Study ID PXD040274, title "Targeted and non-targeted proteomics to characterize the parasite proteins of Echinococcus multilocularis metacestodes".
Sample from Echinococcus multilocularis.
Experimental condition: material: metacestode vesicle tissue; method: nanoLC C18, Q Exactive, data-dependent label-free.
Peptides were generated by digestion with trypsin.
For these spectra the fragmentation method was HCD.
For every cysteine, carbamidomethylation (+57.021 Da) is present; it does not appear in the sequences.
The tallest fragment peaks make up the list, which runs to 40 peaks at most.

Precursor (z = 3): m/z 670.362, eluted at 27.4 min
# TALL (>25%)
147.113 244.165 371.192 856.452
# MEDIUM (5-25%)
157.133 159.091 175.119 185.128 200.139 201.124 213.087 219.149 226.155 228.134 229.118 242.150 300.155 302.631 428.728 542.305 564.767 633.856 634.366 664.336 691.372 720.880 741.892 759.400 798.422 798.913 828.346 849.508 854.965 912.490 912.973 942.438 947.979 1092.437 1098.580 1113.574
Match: AKKDNDLIYHEIIPDPK
Assignment confidence: high, 90%
PTMs: none
Matched intensity: 29%
Bonds covered: 5 of 16
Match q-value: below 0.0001
Measured neutral mass: 2008.064 Da
Stretches of unproven order: A1-K2, K3-E11, I13-D15
Explained peaks: y1 at 147.113, y2 at 244.165, b2 at 200.139, b11^2+ at 664.336, b12^2+ at 720.880, y2-H2O at 226.155